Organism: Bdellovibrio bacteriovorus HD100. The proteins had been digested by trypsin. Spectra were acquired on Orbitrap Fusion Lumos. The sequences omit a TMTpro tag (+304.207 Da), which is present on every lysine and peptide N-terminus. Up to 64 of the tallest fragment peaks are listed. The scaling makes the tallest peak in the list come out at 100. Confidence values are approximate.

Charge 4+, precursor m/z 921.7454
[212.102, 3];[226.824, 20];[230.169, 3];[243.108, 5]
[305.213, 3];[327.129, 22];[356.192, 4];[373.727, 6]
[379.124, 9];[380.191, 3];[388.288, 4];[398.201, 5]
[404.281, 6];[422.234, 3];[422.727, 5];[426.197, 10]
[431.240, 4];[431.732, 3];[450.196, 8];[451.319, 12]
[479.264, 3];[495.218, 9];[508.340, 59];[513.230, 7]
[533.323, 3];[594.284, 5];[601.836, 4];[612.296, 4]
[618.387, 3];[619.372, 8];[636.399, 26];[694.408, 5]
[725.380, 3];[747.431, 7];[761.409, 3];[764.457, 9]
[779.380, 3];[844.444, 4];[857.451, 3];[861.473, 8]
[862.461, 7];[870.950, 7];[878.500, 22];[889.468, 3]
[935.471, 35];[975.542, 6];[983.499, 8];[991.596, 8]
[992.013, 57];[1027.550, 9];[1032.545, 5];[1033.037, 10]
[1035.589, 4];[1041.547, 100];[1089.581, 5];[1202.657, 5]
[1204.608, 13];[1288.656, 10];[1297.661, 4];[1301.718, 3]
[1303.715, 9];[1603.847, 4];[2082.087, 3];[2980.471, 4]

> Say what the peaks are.
212.102: int. PGG | 243.108: int. NQ | 305.213: tag ion | 327.129: int. PGGD | 356.192: int. INQ | 380.191: int. HEL | 404.281: b1+ | 426.197: int. PGGDV | 431.240: y5-NH3++ | 451.319: y1+ | 479.264: int. HELV | 508.340: y2+ | 513.230: int. PGGDVS | 533.323: b2+ | 618.387: y3-H2O+ | 619.372: a3+ | 636.399: y3+ | 747.431: y4-NH3+ | 761.409: b4+ | 764.457: y4+ | 844.444: b5-H2O+ | 861.473: y5-NH3+ | 862.461: b5+ | 870.950: b12++ | 878.500: y5+ | 935.471: b13++ | 975.542: b6+ | 983.499: b14-NH3++ | 992.013: b14++ | 1032.545: b15-H2O++ | 1033.037: b15-NH3++ | 1041.547: b15++ | 1089.581: b7+ | 1202.657: b8+ | 1204.608: b19++ | 1288.656: b21-H2O++ | 1297.661: b21++ | 1303.715: b9+ | 1603.847: b11+ | 2082.087: b15+

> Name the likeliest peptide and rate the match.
{"VENNTLNLTWNHELVPGGDVSVINQQGK": 0.99}

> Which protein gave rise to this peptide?
Uncharacterized protein (Bd0498, Q6MQH0), residues 98 to 125.

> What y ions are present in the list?
y1, y2, y3, y4 and y5.

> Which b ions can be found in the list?
b1, b2, b4, b5, b6, b7, b8, b9, b11, b12, b13, b14, b15, b19 and b21.

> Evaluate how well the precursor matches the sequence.
The error is -1.1 ppm relative to the theoretical m/z of 921.7464.